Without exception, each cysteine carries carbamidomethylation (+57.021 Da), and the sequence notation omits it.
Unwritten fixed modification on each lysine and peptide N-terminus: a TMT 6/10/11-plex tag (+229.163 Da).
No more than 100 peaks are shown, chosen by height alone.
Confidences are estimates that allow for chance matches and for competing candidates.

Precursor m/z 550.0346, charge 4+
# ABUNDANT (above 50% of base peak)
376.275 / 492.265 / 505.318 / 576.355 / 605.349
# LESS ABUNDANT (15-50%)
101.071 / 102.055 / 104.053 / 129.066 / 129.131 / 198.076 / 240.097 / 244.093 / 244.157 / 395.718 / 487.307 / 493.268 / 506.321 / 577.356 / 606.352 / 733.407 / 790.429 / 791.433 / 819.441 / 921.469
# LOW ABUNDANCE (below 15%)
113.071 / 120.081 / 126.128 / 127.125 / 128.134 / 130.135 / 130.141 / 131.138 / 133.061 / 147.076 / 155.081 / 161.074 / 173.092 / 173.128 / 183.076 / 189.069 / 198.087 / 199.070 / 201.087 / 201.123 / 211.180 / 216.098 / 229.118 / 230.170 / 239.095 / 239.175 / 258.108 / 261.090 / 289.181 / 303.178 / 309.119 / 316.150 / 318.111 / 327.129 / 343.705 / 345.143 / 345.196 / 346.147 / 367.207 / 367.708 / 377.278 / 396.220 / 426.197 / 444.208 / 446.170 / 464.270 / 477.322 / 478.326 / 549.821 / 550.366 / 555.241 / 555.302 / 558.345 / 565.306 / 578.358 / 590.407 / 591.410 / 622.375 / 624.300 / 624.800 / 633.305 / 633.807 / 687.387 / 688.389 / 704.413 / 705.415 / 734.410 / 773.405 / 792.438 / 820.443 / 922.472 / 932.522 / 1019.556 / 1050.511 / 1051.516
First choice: DFLQGMEQSLDQAEK
Assignment confidence: 0.99
Theoretical neutral mass: 2196.1138 Da | Error: -2.1 ppm | Cleavages seen: 14 of 14 | Measured neutral mass: 2196.109 Da | Residues the ladder does not order: none
Peaks accounted for: Imm-Q (101.071), Imm-E (102.055), Imm-M (104.053), Imm-F (120.081), reporter (126.128), reporter (127.125), reporter (128.134), reporter (129.131), reporter (130.135), reporter (130.141), reporter (131.138), GM-CO internal (161.074), AE-CO internal (173.092), SL-CO internal (173.128), AE-H2O internal (183.076), GM internal (189.069), QS-H2O internal (198.087), AE internal (201.087), SL internal (201.123), QS internal (216.098), LD internal (229.118), cleaved tag (230.170), EQ-H2O internal (240.097), DQ internal (244.093), y2-H2O²⁺ (244.157), EQ internal (258.108), ME internal (261.090), SLD internal (316.150), GME internal (318.111), y4-H2O²⁺ (343.705), b1 (345.196), y1 (376.275), y1 13C (377.278), QSLD internal (444.208), QGME internal (446.170), a2 (464.270), y2-H2O (487.307), b2 (492.265), b2 13C (493.268), y2 (505.318), y2 13C (506.321), y3-H2O (558.345), y8-H2O²⁺ (565.306), y3 (576.355), y3 13C (577.356), y3 13C2 (578.358), b3 (605.349), b3 13C (606.352), y4-NH3 (687.387), y4-NH3 13C (688.389), y4 (704.413), a4 (705.415), b4 (733.407), b4 13C (734.410), b5-NH3 (773.405), b5 (790.429), b5 13C (791.433), b5 13C2 (792.438), y5 (819.441), y5 13C (820.443), b6 (921.469), b6 13C (922.472), y6 (932.522), y7 (1019.556), b7 (1050.511), b7 13C (1051.516)

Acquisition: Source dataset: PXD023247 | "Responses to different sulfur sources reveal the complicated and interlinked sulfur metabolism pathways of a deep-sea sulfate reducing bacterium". The analysed material came from Oceanidesulfovibrio marinus. Sample conditions: run type: fraction series; strain: CS1; material: cells. Protease used: trypsin. Fragment spectra were generated by HCD and measured on Q Exactive Plus.